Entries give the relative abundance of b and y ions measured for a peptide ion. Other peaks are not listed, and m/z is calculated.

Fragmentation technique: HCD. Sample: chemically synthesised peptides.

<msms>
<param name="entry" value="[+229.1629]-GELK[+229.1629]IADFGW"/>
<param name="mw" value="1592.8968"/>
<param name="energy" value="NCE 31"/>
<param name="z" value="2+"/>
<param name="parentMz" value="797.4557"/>
<mass_to_charge>262.119 287.192 416.234 500.334 529.318 535.852 593.366 666.900 695.411 886.576 999.660 1065.593 1070.697 1178.677 1185.724</mass_to_charge>
<height>20 10 40 60 20 100 1000 180 210 20 20 20 10 30 20</height>
<label>"y2" "b1" "b2" "b5²⁺" "b3" "b6²⁺" "b7²⁺" "b8²⁺" "b9²⁺" "b4" "b5" "y7" "b6" "y8" "b7"</label>
</msms>

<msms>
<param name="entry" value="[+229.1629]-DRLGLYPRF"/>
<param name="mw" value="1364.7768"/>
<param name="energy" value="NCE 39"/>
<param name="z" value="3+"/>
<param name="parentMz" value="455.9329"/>
<mass_to_charge>166.086 210.124 251.153 322.187 336.206 345.197 392.748 419.240 474.279 511.301 522.806 582.303 671.404 695.388 752.409 784.488 865.493 947.551</mass_to_charge>
<height>210 40 620 30 230 360 630 840 1000 240 150 550 30 160 370 100 130 50</height>
<label>"y1" "y3²⁺" "b2²⁺" "y2" "b4²⁺" "b1" "b5²⁺" "y3" "b6²⁺" "y8²⁺" "b7²⁺" "y4" "b4" "y5" "y6" "b5" "y7" "b6"</label>
</msms>

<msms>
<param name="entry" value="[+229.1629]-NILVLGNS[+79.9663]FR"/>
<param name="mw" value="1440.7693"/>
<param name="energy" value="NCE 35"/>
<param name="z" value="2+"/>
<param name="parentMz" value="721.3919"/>
<mass_to_charge>175.119 322.187 344.213 457.297 570.381 669.450 773.334 782.534 839.555 953.598</mass_to_charge>
<height>810 1000 790 790 950 980 70 480 260 220</height>
<label>"y1" "y2" "b1" "b2" "b3" "b4" "y6" "b5" "b6" "b7"</label>
</msms>

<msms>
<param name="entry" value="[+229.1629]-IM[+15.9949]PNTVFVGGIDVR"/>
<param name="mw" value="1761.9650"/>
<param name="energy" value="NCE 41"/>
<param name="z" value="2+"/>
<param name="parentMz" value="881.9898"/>
<mass_to_charge>175.119 274.187 343.254 389.214 490.290 616.341 715.410 802.433 862.478 901.501 961.547 1062.594 1176.637 1273.690</mass_to_charge>
<height>270 1000 300 20 50 50 30 30 50 30 50 30 20 100</height>
<label>"y1" "y2" "b1" "y3" "b2" "y6" "y7" "b5" "y8" "b6" "y9" "y10" "y11" "y12"</label>
</msms>

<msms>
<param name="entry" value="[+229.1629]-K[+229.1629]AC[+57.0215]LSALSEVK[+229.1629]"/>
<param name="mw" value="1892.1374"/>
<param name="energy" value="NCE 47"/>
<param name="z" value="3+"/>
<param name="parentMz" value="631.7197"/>
<mass_to_charge>294.218 329.736 376.276 409.752 466.294 475.344 509.810 545.328 587.428 601.870 604.387 645.386 658.465 691.419 804.503 818.496 875.540 931.580 962.572 1018.612 1089.649 1289.765</mass_to_charge>
<height>190 220 810 1000 520 460 970 400 210 110 140 40 90 290 80 110 30 70 30 100 40 20</height>
<label>"b1²⁺" "b2²⁺" "y1" "b3²⁺" "b4²⁺" "y2" "b5²⁺" "b6²⁺" "b1" "b7²⁺" "y3" "b8²⁺" "b2" "y4" "y5" "b3" "y6" "b4" "y7" "b5" "b6" "b8"</label>
</msms>

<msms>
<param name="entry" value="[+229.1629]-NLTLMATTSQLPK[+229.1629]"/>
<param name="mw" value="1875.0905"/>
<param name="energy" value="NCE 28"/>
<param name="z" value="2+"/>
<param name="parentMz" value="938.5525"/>
<mass_to_charge>344.213 376.276 457.297 473.328 558.345 586.413 671.429 714.471 801.503 802.469 873.507 902.551 974.554 1003.599 1074.636 1075.602 1162.634 1205.676 1290.693 1318.760 1403.777 1419.808 1532.892</mass_to_charge>
<height>190 380 170 1000 240 90 260 40 100 270 220 90 140 120 160 100 50 130 200 70 320 80 60</height>
<label>"b1" "y1" "b2" "y2" "b3" "y3" "b4" "y4" "y5" "b5" "b6" "y6" "b7" "y7" "y8" "b8" "b9" "y9" "b10" "y10" "b11" "y11" "y12"</label>
</msms>

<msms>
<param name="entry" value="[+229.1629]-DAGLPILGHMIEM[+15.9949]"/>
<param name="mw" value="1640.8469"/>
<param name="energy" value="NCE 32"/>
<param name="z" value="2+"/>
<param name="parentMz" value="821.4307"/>
<mass_to_charge>166.053 295.096 345.197 408.180 416.234 473.256 539.220 552.324 585.307 586.340 617.844 674.386 676.279 683.393 733.301 738.908 796.477 846.385 909.561 966.582 1056.522 1103.641 1169.606 1234.682 1297.664</mass_to_charge>
<height>40 50 70 30 20 60 50 1000 40 330 790 470 50 40 70 400 220 40 170 290 40 50 10 10 10</height>
<label>"y1" "y2" "b1" "y3" "b2" "b3" "y4" "b9²⁺" "y10²⁺" "b4" "b10²⁺" "b11²⁺" "y5" "b5" "y6" "b12²⁺" "b6" "y7" "b7" "b8" "y9" "b9" "y10" "b10" "y12"</label>
</msms>

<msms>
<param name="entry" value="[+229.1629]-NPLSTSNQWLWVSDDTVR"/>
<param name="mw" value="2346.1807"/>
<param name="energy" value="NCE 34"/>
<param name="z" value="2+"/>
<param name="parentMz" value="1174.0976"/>
<mass_to_charge>175.119 344.213 375.235 441.266 490.262 554.350 605.289 641.382 692.321 742.430 791.389 829.462 943.505 977.469 1002.495 1071.563 1090.553 1257.642 1276.632 1370.727 1404.691 1655.874</mass_to_charge>
<height>208 1000 375 125 375 250 42 167 208 83 167 42 42 250 125 125 167 83 83 125 42 42</height>
<label>"y1" "b1" "y3" "b2" "y4" "b3" "y5" "b4" "y6" "b5" "y7" "b6" "b7" "y8" "y17²⁺" "b8" "y9" "b9" "y10" "b10" "y11" "b12"</label>
</msms>

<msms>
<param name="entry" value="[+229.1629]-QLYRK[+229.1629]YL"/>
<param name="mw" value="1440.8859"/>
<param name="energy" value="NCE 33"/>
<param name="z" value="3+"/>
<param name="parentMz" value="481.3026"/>
<mass_to_charge>132.102 295.165 358.229 395.742 404.766 471.313 486.297 542.839 634.376 652.423 790.477</mass_to_charge>
<height>138 261 584 308 62 1000 185 231 600 446 62</height>
<label>"y1" "y2" "b1" "b4²⁺" "y4²⁺" "b2" "y5²⁺" "y6²⁺" "b3" "y3" "b4"</label>
</msms>

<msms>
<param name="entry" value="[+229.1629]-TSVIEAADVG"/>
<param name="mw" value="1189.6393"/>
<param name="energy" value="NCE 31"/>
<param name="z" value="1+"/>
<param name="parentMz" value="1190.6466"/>
<mass_to_charge>331.218 418.250 517.318 630.402 759.445 830.482 901.519 1016.546 1115.615</mass_to_charge>
<height>190 380 890 680 990 660 370 1000 250</height>
<label>"b1" "b2" "b3" "b4" "b5" "b6" "b7" "b8" "b9"</label>
</msms>

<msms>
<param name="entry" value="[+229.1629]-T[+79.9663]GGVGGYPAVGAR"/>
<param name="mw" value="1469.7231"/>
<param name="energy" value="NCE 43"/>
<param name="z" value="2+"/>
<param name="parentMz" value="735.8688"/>
<mass_to_charge>175.119 246.156 285.672 303.178 402.246 411.184 473.283 525.227 570.336 624.296 681.317 733.399 738.339 790.421 847.442 901.402 946.510 1003.532 1060.553</mass_to_charge>
<height>1000 90 10 280 180 250 80 50 610 40 30 100 120 150 430 110 90 130 410</height>
<label>"y1" "y2" "y6²⁺" "y3" "y4" "b1" "y5" "b3" "y6" "b4" "b5" "y7" "b6" "y8" "y9" "b7" "y10" "y11" "y12"</label>
</msms>